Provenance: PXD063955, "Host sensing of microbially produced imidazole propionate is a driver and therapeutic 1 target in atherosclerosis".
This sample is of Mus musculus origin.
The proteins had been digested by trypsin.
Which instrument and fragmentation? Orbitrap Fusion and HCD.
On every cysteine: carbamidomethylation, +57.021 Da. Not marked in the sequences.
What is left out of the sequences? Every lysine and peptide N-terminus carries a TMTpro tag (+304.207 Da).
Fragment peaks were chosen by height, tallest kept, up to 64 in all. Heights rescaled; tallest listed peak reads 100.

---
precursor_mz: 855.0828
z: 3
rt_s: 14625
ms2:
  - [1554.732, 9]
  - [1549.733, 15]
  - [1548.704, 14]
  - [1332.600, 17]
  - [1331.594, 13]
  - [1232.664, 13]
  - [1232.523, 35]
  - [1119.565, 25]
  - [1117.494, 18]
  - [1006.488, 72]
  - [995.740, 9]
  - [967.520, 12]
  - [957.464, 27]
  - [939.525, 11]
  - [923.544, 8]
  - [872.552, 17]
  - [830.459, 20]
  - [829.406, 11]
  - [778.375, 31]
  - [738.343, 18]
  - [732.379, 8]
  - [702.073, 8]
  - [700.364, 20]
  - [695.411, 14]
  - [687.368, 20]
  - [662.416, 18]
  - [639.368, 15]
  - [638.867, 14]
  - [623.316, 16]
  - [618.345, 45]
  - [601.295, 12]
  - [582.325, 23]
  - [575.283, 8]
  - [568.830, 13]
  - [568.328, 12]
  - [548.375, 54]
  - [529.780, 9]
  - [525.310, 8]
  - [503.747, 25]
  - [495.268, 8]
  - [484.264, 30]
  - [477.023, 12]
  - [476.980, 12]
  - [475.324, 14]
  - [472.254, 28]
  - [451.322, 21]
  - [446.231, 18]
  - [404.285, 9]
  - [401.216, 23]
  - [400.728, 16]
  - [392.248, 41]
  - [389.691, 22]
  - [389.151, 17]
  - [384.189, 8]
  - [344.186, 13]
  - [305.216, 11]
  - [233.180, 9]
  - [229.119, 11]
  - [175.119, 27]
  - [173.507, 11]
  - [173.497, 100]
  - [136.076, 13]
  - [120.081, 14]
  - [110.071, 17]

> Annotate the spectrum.
175.119 y1
401.216 y3
472.254 y4
601.295 y5
700.364 y6
829.406 y7
957.464 y9
1117.494 y10
1232.523 y11
1331.594 y12
392.248 b1
618.345 b3
778.375 b4
1006.488 b6
1119.565 b7
1232.664 b8
384.189 y3-NH3
389.151 internal CLD
305.216 tag ion
1332.600 y12 isotope

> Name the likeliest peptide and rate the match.
SPECLDLLVDCGAEVEAPER, probability 99%